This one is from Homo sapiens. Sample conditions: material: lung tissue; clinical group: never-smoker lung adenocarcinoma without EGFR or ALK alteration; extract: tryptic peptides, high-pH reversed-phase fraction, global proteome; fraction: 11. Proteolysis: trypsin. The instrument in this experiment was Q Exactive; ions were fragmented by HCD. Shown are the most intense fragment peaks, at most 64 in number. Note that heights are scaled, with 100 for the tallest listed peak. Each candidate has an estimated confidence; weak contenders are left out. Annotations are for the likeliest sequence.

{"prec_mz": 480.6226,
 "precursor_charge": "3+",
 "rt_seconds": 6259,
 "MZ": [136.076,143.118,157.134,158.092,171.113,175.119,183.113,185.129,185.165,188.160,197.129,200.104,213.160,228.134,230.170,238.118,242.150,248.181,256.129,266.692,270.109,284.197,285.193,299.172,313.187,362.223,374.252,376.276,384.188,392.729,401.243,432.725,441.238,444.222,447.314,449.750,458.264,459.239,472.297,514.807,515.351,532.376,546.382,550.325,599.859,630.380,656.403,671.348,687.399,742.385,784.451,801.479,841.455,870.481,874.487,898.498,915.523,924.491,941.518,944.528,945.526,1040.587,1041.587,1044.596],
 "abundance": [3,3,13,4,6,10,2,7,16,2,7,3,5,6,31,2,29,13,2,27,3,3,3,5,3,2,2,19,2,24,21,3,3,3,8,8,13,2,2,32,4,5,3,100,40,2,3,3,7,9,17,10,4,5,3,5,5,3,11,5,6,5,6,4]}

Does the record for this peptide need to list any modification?
Yes, it bears a TMT 6/10/11-plex tag on K12.

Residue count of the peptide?
A total of 12 residues.

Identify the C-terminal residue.
Lysine (K).

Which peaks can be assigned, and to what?
143.118 VA-CO internal | 157.134 AL-CO internal | 171.113 VA internal | 185.129 AL internal | 185.165 LV-CO internal | 213.160 LV internal | 228.134 IN internal | 230.170 intact tag | 242.150 b3 | 266.692 y2(2+) | 270.109 PGD internal | 284.197 ALV internal | 299.172 AIN internal | 376.276 y1 | 392.729 y5-NH3(2+) | 401.243 y5(2+) | 449.750 y6-NH3(2+) | 458.264 y6(2+) | 514.807 y7(2+) | 515.351 y2-NH3 | 532.376 y2 | 550.325 y8(2+) | 599.859 y9(2+) | 630.380 y3-NH3 | 656.403 y10(2+) | 687.399 y4-NH3 | 784.451 y5-NH3 | 801.479 y5 | 898.498 y6-NH3 | 915.523 y6

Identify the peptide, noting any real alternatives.
GALVAINPGDRK(+229.16) (confidence 99%)

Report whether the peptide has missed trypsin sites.
1 left uncut: after R11.

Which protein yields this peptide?
Thiopurine S-methyltransferase (TPMT, P51580), residues 153 to 164.

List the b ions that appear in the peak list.
b3.